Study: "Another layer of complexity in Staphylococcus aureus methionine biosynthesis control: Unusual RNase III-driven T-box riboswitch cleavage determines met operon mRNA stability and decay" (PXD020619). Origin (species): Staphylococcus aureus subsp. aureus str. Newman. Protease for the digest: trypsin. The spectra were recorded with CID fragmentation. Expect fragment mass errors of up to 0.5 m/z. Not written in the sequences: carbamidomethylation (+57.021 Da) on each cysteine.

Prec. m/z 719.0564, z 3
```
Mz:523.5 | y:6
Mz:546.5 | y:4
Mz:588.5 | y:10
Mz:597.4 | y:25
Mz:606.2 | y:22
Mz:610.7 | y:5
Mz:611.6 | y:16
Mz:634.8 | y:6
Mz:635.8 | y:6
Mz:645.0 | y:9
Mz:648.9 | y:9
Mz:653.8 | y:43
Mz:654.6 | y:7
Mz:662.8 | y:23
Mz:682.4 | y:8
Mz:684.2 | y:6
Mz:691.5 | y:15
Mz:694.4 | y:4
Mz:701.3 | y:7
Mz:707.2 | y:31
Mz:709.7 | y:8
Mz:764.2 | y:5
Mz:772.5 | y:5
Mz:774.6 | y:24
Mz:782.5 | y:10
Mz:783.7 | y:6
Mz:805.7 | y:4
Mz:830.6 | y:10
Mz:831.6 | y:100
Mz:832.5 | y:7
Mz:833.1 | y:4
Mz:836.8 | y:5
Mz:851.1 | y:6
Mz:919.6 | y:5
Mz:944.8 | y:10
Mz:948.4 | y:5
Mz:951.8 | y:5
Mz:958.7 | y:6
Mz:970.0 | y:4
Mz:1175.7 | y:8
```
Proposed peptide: ESTDIDK(+8)AIETLGYPFIVK(+8), probability 99%
Modified residues: a heavy SILAC label on K7 and a heavy SILAC label on K19; Mass error: +2.0 ppm; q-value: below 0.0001; Observed mass: 2154.147 Da
Interpreted peaks:
831.6 y7
653.8 b12-18^2+
597.4 b11-18^2+
774.6 y6
662.8 b12^2+
606.2 b11^2+
611.6 y5
691.5 b13^2+
944.8 y8
832.5 y7 13C
523.5 y9^2+
919.6 y16^2+
951.8 b17^2+
805.7 y14^2+
546.5 b5